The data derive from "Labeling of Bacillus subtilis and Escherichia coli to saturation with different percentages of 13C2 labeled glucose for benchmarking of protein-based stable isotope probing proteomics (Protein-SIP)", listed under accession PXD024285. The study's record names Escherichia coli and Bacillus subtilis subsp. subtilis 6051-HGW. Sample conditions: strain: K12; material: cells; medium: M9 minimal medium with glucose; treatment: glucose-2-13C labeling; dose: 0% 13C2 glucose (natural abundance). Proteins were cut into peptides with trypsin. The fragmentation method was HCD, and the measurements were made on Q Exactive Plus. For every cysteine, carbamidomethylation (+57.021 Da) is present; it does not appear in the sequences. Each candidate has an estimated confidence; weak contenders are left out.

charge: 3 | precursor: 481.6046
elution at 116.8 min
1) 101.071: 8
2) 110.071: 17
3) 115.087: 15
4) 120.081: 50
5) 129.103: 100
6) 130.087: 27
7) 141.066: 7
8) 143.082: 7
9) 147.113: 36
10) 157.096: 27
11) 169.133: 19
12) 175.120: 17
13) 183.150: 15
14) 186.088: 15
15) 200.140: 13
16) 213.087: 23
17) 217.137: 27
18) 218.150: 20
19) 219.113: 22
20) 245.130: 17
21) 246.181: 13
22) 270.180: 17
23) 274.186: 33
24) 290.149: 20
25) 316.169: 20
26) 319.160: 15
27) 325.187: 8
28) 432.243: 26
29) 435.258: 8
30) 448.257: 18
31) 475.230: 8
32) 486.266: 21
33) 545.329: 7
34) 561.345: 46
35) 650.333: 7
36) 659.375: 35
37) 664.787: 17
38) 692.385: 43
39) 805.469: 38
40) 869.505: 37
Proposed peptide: GQFAAVPLNILGDK (99%)
PTMs: none; Chemical formula: C66H107N17O19; Calculated mass: 1441.7929 Da; Precursor error: -0.7 ppm; Matched intensity: 43%; Backbone bonds with an ion: 8 of 13; From protein: Phosphoserine aminotransferase (serC, Q8XEA7); Organism: Escherichia coli
Fragment ions:
- y1, 147.11
- y3, 319.16
- y4, 432.24
- y5, 545.33
- y6, 659.38
- y8, 869.51
- y8++, 435.26
- b2, 186.09
- b5, 475.23
- y1-H2O, 129.10
- y1-NH3, 130.09
- int. FAA, 290.15
- int. PLN, 325.19
- imm. Q, 101.07
- imm. F, 120.08